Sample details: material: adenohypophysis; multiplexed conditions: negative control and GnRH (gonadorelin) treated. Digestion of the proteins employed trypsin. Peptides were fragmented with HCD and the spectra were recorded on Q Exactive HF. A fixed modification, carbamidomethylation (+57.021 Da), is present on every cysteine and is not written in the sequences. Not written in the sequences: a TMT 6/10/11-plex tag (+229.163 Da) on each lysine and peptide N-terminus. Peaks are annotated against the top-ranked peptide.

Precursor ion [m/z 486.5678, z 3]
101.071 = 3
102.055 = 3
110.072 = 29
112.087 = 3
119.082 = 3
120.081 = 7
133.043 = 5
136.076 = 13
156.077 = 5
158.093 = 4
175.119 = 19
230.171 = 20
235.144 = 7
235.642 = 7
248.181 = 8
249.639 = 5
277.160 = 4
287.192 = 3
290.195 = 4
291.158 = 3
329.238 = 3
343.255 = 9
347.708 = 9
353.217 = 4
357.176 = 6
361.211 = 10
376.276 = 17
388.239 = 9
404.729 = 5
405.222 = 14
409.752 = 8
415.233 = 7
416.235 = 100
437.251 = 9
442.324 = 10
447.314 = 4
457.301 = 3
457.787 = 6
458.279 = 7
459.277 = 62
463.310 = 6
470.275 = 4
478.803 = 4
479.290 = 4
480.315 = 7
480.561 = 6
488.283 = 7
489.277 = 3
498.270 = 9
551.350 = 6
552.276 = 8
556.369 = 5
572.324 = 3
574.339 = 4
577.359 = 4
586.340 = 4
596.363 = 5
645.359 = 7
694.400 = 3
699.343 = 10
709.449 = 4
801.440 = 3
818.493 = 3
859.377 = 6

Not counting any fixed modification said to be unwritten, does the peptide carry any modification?
No reportable modification.

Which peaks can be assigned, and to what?
175.119 y1, 437.251 y3, 552.276 y4, 699.343 y5, 859.377 y6, 361.211 b1, 498.270 b2, 249.639 b2 2+, 158.093 y1-NH3, 291.158 b3-H2O 2+, 470.275 a2, 480.561 precursor-H2O 3+, 110.072 immonium H, 112.087 immonium R-NH3, 120.081 immonium F, 133.043 immonium C(cam), 136.076 immonium Y, 230.171 intact tag

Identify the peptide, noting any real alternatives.
MHTCFDVYR
Confidence: 99%